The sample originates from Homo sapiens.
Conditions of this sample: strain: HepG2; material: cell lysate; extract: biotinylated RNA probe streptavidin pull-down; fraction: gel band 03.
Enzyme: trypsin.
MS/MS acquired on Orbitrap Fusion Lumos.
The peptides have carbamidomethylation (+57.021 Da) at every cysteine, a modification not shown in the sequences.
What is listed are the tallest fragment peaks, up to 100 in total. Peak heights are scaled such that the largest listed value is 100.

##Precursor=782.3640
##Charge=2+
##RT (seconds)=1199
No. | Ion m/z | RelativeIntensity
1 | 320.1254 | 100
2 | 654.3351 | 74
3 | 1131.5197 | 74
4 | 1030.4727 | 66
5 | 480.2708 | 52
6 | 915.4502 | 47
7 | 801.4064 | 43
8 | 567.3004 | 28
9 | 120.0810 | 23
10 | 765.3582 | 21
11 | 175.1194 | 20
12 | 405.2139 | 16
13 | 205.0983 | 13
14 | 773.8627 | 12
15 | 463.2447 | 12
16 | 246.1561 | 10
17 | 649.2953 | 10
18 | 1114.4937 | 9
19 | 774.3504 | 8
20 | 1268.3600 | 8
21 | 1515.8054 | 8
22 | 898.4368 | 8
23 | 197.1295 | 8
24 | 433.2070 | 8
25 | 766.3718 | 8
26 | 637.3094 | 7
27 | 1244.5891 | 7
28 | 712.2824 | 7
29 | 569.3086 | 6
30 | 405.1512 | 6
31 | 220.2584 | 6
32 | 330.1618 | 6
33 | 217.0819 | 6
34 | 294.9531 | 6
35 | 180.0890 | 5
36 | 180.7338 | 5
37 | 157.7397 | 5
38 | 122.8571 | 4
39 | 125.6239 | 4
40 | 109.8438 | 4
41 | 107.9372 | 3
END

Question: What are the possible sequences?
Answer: FGDLTDNFSSPHAR - 99%

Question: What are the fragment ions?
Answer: immonium F = 120.0810, y(1) = 175.1194, b(2) = 205.0983, internal TD = 217.0819, y(2) = 246.1561, b(3) = 320.1254, a(4) = 405.2139, b(4) = 433.2070, y(4)-NH3 = 463.2447, y(4) = 480.2708, y(5) = 567.3004, y(6)-NH3 = 637.3094, b(6) = 649.2953, y(6) = 654.3351, parent-NH3(2+) = 773.8627, y(7) = 801.4064, y(8) = 915.4502, y(9) = 1030.4727, y(10)-NH3 = 1114.4937, y(10) = 1131.5197, y(11) = 1244.5891

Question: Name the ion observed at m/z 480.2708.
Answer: The peak at m/z 480.2708 belongs to y(4), i.e. the last 4 residues (PHAR), charge 1+.

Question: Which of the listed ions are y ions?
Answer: y1, y2, y4, y5, y6, y7, y8, y9, y10 and y11.

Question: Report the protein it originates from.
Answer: Double-stranded RNA-specific editase 1 (ADARB1, P78563), residues 335 to 348.